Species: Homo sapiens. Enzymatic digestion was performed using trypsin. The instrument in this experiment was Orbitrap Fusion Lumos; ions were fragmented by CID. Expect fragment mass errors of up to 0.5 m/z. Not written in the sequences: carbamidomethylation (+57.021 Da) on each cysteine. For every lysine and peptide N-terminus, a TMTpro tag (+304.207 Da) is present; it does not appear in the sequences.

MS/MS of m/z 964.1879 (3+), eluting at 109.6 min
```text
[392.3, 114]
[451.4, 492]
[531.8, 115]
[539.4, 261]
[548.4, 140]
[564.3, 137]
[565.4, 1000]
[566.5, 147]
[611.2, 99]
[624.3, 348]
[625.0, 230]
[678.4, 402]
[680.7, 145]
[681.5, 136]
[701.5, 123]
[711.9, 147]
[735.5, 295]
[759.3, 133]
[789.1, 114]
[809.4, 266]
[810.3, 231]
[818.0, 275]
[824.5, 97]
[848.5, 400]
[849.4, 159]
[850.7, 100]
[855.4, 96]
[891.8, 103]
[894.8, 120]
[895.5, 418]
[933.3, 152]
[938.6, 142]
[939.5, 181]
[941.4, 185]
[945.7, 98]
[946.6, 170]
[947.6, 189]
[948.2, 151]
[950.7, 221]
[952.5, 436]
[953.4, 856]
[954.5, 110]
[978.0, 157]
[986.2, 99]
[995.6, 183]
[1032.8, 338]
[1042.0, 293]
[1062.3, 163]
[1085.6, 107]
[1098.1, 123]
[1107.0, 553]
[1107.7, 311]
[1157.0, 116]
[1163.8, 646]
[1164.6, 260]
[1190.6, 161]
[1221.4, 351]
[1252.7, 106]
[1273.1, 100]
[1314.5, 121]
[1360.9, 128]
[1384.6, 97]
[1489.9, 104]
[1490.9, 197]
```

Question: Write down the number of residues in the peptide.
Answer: Number of residues: 20.

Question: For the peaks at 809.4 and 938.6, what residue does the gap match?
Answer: Taking the difference yields 129.2, in agreement with glutamate (E), residue mass 129.0.

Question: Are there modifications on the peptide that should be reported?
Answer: No, there is none to report.

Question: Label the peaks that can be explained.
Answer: b_1 = 392.3, y_1 = 451.4, b_2 = 539.4, y_2-NH3 = 548.4, y_2 = 565.4, y_2 isotope = 566.5, y_3 = 678.4, y_9(2+) = 701.5, b_4 = 735.5, b_12(2+) = 789.1, y_4 = 809.4, b_5 = 848.5, b_5 isotope = 849.4, y_5 = 938.6, b_16-H2O(2+) = 1032.8, b_16(2+) = 1042.0, y_6 = 1085.6, b_17-H2O(2+) = 1098.1, b_17(2+) = 1107.0, b_18(2+) = 1163.8, b_8 = 1190.6, y_8 = 1314.5, b_10 = 1360.9, b_11 = 1489.9

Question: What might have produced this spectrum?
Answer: SFPVLLTQGLESNDFEMLNK 99%